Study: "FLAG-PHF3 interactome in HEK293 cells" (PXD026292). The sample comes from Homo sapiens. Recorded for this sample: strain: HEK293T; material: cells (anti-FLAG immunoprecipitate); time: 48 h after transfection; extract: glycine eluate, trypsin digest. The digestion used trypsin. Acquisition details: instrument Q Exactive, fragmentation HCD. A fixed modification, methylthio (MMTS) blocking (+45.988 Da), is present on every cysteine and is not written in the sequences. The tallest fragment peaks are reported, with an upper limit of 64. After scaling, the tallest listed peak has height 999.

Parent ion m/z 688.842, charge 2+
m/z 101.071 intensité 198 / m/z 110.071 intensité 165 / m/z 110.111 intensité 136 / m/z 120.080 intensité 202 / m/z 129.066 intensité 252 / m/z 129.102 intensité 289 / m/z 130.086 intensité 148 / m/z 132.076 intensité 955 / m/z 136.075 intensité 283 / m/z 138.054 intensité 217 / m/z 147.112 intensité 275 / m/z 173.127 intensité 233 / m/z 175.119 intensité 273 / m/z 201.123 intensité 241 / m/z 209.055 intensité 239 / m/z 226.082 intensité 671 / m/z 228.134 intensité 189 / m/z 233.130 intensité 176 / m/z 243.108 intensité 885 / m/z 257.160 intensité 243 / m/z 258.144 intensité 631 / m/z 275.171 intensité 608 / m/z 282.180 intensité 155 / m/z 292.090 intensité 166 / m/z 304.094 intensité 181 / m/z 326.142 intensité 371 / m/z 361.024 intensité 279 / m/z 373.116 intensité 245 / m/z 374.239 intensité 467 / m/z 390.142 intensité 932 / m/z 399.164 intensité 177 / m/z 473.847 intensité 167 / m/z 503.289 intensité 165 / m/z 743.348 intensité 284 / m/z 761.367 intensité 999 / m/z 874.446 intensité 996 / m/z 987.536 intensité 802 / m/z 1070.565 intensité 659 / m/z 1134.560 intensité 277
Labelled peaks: 101.071 [imm Q], 129.102 [y1-H2O+], 130.086 [y1-NH3+], 147.112 [y1+], 226.082 [b2-NH3+], 228.134 [internal VQ], 243.108 [b2+], 257.160 [y2-H2O+], 258.144 [y2-NH3+], 275.171 [y2+], 373.116 [b3-NH3+], 374.239 [y3+], 390.142 [b3+], 503.289 [y4+], 743.348 [y6-H2O+], 761.367 [y6+], 874.446 [y7+], 987.536 [y8+], 1070.565 [y9-CH4SO+], 1134.560 [y9+]
ID: NQM(ox)LIEEEVQK
Confidence: very high
Other candidates: n/a
Theoretical neutral mass: 1375.6653 Da
Species: Homo sapiens
Neutral mass: 1375.669 Da